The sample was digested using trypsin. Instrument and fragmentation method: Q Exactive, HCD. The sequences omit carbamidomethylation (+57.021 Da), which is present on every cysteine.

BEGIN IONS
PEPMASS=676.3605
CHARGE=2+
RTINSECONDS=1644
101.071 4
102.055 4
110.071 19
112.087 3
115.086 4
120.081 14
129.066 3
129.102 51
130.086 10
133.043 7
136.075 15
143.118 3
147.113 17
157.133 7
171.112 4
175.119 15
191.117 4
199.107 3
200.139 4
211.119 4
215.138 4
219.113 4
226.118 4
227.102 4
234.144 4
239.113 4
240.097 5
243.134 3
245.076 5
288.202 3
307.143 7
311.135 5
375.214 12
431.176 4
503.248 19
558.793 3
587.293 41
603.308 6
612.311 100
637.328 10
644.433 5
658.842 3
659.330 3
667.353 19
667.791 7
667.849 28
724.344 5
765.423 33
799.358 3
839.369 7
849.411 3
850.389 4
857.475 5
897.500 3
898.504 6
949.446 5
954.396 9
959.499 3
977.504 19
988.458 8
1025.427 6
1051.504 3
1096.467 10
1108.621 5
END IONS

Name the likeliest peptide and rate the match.
#1 FARPDFRDISK (0.99)

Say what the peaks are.
immonium R-NH3 = 112.087, immonium F = 120.081, y1-H2O = 129.102, y1-NH3 = 130.086, y1 = 147.113, a2 = 191.117, b2 = 219.113, y2 = 234.144, b3 = 375.214, b8²⁺ = 503.248, y9-NH3²⁺ = 558.793, b5 = 587.293, b10²⁺ = 603.308, precursor-H2O²⁺ = 667.353, precursor-NH3²⁺ = 667.849, y6 = 765.423, y8-H2O = 959.499, y8 = 977.504, b8-NH3 = 988.458